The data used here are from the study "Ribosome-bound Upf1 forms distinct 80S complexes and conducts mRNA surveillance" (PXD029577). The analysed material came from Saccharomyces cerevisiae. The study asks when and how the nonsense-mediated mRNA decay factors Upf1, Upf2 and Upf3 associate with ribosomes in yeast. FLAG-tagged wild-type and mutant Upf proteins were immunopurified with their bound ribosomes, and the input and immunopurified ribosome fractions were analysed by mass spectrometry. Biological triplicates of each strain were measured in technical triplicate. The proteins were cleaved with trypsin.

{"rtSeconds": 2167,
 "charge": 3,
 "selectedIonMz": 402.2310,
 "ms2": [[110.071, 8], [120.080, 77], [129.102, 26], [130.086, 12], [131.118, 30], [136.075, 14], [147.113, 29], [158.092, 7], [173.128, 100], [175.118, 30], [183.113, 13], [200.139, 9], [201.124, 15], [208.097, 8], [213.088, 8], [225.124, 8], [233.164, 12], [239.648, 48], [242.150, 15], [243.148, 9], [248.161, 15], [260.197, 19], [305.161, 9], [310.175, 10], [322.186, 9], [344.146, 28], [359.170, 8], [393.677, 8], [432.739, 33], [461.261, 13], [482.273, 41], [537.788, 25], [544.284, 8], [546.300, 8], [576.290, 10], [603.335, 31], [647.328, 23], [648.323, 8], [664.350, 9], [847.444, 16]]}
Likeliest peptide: LQVSLADFRR
Chance of being right: 0.99
Could also be: -
Calculated monoisotopic mass: 1203.6724 Da; Mass error: -1.0 ppm; Intensity explained: 61%; Neutral mass: 1203.671 Da; Residues the ladder does not order: S4-L5, A6-D7, F8-R9
Fragment assignments: y1 = 175.118; y3++ = 239.648; y5 = 664.350; y7++ = 432.739; y8++ = 482.273; y9++ = 546.300; b2 = 242.150; y1-NH3 = 158.092; y3-NH3 = 461.261; y4-NH3 = 576.290; y5-NH3 = 647.328; y7-NH3 = 847.444; y9-NH3++ = 537.788; b2-NH3 = 225.124; SL-CO internal = 173.128; SL-H2O internal = 183.113; SL internal = 201.124; F immonium = 120.080